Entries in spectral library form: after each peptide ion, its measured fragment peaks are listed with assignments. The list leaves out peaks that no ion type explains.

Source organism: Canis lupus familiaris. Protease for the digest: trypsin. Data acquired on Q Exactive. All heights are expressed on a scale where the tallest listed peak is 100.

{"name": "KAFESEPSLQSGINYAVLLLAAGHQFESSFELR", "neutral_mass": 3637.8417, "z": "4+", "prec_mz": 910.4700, "peak_list": [[250.117, 17, "int. NY-CO"], [277.116, 20, "int. FE"], [278.111, 32, "int. NY"], [284.195, 19, "int. AVL"], [288.201, 32, "y2"], [348.153, 22, "int. AFE"], [349.149, 38, "int. NYA"], [426.230, 45, "int. PSLQ"], [448.215, 23, "int. GINY"], [692.318, 78, "b6"], [704.337, 25, "y12(2+)"], [738.372, 35, "y6"], [739.850, 28, "y13(2+)"], [796.391, 38, "y14(2+)"], [852.931, 41, "y15(2+)"], [858.388, 54, "b8-H2O"], [867.417, 24, "y7"], [876.404, 62, "b8"], [959.008, 33, "y17(2+)"], [971.472, 18, "b9-H2O"], [989.485, 60, "b9"], [994.529, 39, "y18(2+)"], [1014.483, 60, "y8"], [1076.059, 23, "y19(2+)"], [1117.545, 27, "b10"], [1133.080, 32, "y20(2+)"], [1279.598, 35, "y10"], [1336.618, 85, "y11"], [1407.661, 91, "y12"], [1478.692, 100, "y13"], [1591.777, 62, "y14"], [1704.861, 34, "y15"], [1817.941, 31, "y16"]]}
Probability correct: 0.99

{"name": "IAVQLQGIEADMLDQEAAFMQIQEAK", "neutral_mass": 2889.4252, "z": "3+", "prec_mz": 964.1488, "peak_list": [[218.149, 25, "y2"], [284.196, 27, "b3"], [299.171, 45, "int. AVQ"], [329.181, 32, "y3-H2O"], [347.191, 28, "y3"], [370.209, 23, "int. QLQ"], [412.254, 59, "b4"], [457.239, 31, "y4-H2O"], [458.220, 39, "y4-NH3"], [475.247, 62, "y4"], [525.339, 34, "b5"], [588.335, 39, "y5"], [653.397, 26, "b6"], [699.369, 24, "y6-NH3"], [710.419, 29, "b7"], [716.389, 54, "y6"], [823.506, 46, "b8"], [847.431, 84, "y7"], [952.542, 26, "b9"], [994.497, 100, "y8"], [1065.538, 65, "y9"], [1136.567, 67, "y10"], [1265.615, 25, "y11"], [1269.644, 27, "b12"]]}
Probability correct: 0.99

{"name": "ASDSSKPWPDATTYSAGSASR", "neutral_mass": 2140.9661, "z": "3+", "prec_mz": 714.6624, "peak_list": [[159.076, 11, "b2"], [175.118, 20, "y1"], [185.091, 7, "int. PD-CO"], [213.086, 17, "int. PD"], [256.094, 7, "b3-H2O"], [256.146, 7, "int. PW-CO"], [284.138, 13, "int. PW"], [420.218, 11, "y4"], [477.240, 58, "y5"], [548.278, 39, "y6"], [635.309, 100, "y7"], [798.372, 69, "y8"], [859.393, 27, "b8"], [899.420, 38, "y9"], [1000.469, 26, "y10"], [1071.474, 19, "b10"], [1283.580, 9, "y13"]]}
Probability correct: 0.99

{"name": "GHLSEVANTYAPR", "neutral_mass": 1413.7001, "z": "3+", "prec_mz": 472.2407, "peak_list": [[110.071, 28, "H immonium"], [136.075, 100, "Y immonium"], [158.092, 25, "y1-NH3"], [175.118, 70, "y1"], [195.088, 18, "b2"], [255.144, 13, "y2-NH3"], [272.171, 16, "y2"], [308.170, 8, "b3"], [343.207, 20, "y3"], [395.203, 99, "b4"], [524.246, 15, "b5"], [607.315, 8, "y5"], [623.315, 10, "b6"], [721.360, 9, "y6"]]}
Probability correct: 0.99

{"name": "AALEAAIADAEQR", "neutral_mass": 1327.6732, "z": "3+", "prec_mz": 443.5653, "peak_list": [[102.055, 11, "E immonium"], [115.086, 36, "a2"], [143.081, 24, "b2"], [158.092, 11, "y1-NH3"], [175.119, 41, "y1"], [256.165, 16, "b3"], [258.107, 7, "int. ADA"], [272.124, 18, "int. EAA"], [286.150, 24, "y2-NH3"], [303.176, 75, "y2"], [314.170, 34, "int. ALE"], [327.202, 13, "int. AAIA"], [385.206, 26, "b4"], [428.249, 9, "a5"], [432.218, 31, "y3"], [438.232, 9, "b5-H2O"], [456.244, 30, "b5"], [499.289, 10, "a6"], [503.256, 99, "y4"], [527.280, 31, "b6"], [600.273, 8, "y5-H2O"], [618.282, 100, "y5"], [671.306, 9, "y6-H2O"], [689.319, 87, "y6"], [802.404, 12, "y7"], [873.439, 7, "y8"]]}
Probability correct: 0.99